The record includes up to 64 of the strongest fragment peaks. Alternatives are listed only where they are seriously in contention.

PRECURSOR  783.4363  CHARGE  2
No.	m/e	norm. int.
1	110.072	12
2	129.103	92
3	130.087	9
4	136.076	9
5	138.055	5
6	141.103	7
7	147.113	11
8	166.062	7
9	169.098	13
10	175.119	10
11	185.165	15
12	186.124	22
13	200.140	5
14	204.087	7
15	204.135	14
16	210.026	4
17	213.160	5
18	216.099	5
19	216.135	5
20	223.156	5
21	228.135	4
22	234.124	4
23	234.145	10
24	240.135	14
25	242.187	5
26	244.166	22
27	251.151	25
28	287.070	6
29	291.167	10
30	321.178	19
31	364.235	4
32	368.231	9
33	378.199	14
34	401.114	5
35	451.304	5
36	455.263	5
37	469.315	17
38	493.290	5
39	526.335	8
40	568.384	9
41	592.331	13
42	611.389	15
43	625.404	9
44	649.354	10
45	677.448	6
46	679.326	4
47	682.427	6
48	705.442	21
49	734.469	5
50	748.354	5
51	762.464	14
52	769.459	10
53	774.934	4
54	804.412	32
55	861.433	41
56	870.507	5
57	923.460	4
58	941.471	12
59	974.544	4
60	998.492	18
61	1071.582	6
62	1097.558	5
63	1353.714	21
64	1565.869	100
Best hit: VLKQVHPD(+57.02)TGISSK
Assignment confidence: 0.65
Other possibilities: VLKQVH(+57.02)PDTGISSK - 0.10
Neutral mass: 1564.858 Da
Assignments for the first candidate:
mz,ion
110.072,imm H
129.103,y(1)-H2O+
130.087,y(1)-NH3+
147.113,y(1)+
185.165,a(2)+
213.160,b(2)+
216.135,y(2)-H2O+
234.145,y(2)+
321.178,y(3)+
451.304,b(4)-H2O+
469.315,b(4)+
493.290,int(KQVH)
568.384,b(5)+
592.331,y(6)+
677.448,a(6)+
705.442,b(6)+
861.433,y(8)+
974.544,b(8)+
998.492,y(9)+
1097.558,y(10)+
1353.714,y(12)+
1565.869,prec+

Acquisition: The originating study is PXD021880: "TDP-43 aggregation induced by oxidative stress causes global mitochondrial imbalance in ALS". The sample was obtained from Mus musculus. The proteins had been digested by trypsin. These spectra were measured on Q Exactive HF. The peak lists were processed by MaxQuant, which moves fragments of known charge to their 1+ m/z.